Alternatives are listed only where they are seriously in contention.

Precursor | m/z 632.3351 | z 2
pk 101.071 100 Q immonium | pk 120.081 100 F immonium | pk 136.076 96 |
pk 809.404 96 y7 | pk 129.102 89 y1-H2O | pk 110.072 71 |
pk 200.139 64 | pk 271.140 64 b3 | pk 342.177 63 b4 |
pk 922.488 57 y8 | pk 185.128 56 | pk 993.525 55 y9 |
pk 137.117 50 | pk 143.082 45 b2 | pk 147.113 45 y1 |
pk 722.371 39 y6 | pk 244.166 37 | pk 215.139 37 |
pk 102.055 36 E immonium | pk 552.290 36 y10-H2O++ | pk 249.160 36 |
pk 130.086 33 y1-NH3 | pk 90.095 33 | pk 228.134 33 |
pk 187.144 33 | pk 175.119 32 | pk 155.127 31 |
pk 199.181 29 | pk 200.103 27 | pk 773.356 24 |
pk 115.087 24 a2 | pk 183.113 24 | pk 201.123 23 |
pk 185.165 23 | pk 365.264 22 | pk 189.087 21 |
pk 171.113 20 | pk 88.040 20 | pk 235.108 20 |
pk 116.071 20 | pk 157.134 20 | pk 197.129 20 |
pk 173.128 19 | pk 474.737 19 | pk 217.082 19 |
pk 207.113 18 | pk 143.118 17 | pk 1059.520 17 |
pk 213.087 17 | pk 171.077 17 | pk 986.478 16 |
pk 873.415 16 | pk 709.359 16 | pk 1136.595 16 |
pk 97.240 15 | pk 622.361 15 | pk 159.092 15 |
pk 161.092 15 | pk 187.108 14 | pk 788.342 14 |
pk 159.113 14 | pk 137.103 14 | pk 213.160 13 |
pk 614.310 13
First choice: AAQAISGFLQ(deam)EK (probable)
Modified residues: deamidation on Q10
Explained intensity: 41%
Bonds covered: 6 of 11
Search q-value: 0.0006
Observed mass: 1262.656 Da
Order taken from the database: G7-E11

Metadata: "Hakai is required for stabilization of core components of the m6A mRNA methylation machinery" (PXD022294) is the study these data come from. Species: Drosophila melanogaster. The protein sample was treated with trypsin for digestion. Instrument used: Q Exactive Plus. Fragmentation used: HCD.